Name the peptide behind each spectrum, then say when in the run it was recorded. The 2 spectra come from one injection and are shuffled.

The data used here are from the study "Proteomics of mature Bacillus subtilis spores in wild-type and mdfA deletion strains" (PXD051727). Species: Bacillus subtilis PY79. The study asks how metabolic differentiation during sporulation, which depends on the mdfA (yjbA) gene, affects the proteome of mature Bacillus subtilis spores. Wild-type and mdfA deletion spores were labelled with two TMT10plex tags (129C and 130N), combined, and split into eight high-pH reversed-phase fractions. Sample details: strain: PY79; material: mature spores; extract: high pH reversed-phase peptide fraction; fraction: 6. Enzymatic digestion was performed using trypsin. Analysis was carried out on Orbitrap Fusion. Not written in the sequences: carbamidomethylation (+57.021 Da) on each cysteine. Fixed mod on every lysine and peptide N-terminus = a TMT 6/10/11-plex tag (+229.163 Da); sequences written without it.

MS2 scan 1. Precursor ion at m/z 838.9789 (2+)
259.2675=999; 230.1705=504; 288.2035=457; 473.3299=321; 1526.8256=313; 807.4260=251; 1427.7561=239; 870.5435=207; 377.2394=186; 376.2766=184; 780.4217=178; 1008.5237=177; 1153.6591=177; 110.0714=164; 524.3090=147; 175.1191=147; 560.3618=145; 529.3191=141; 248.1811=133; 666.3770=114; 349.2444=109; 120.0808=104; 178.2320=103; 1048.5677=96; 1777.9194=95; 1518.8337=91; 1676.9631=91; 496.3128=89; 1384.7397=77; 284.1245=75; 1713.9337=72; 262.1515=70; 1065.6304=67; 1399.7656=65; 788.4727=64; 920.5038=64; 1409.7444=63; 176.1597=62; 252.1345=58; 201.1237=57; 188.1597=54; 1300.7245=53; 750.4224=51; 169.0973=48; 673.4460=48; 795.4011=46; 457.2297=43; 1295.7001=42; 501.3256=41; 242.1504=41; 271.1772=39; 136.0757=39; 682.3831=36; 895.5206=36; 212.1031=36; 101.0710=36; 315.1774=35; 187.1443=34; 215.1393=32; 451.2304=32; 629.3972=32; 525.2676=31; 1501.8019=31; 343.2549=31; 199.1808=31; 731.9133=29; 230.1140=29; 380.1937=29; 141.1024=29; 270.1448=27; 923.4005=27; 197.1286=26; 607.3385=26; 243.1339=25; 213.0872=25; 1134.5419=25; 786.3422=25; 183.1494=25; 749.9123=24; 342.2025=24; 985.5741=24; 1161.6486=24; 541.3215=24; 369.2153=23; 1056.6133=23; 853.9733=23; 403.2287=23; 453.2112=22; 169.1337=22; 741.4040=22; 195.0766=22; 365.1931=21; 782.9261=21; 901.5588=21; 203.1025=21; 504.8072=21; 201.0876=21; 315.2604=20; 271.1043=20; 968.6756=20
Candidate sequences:
1. FFPADLQLIDLR: secure, 99%
Annotation: 101.0710 [imm. Q], 120.0808 [imm. F], 175.1191 [y1], 230.1705 [cleaved tag], 271.1772 [y2-17], 284.1245 [PAD internal], 288.2035 [y2], 342.2025 [LID internal], 349.2444 [a1], 377.2394 [b1], 403.2287 [y3], 496.3128 [a2], 524.3090 [b2], 525.2676 [PADLQ internal], 629.3972 [y5], 807.4260 [b5], 870.5435 [y7], 920.5038 [b6], 985.5741 [y8], 1048.5677 [b7], 1056.6133 [y9], 1153.6591 [y10], 1161.6486 [b8], 1300.7245 [y11], 1676.9631 [p]
RT (min): 107.4

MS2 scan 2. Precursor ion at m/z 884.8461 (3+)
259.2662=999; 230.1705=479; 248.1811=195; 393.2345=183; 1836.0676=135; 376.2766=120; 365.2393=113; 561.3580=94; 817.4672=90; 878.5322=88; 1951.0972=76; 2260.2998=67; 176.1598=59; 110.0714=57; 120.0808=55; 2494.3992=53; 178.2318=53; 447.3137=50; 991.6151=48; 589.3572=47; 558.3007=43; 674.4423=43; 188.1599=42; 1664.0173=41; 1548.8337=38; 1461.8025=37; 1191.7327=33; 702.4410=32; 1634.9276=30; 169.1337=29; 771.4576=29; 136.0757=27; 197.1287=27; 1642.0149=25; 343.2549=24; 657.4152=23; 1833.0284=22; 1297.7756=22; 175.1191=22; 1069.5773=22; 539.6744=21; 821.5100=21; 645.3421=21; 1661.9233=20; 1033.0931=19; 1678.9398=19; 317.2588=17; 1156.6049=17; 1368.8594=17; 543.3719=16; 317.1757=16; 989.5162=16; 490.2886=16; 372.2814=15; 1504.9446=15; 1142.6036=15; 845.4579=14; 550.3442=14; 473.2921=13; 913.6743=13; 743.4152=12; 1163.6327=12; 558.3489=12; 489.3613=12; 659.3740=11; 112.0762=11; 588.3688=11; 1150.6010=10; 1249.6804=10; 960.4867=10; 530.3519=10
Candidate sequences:
1. YPVLN[Deamidated]GDKDSIIGFINAK: secure, 99%
Annotation: 120.0808 [imm. F], 136.0757 [imm. Y], 230.1705 [cleaved tag], 365.2393 [a1], 376.2766 [y1], 393.2345 [b1], 447.3137 [y2], 490.2886 [b2], 561.3580 [y3], 589.3572 [b3], 645.3421 [N[Deamidated]GDK internal], 657.4152 [y4-17], 674.4423 [y4], 702.4410 [b4], 817.4672 [b5], 821.5100 [y5], 878.5322 [y6], 989.5162 [b7], 991.6151 [y7], 1191.7327 [y9], 1461.8025 [b9], 1548.8337 [b10], 1661.9233 [b11], 1664.0173 [y11], 1836.0676 [y13], 1951.0972 [y14], 2260.2998 [y17]
RT (min): 93.9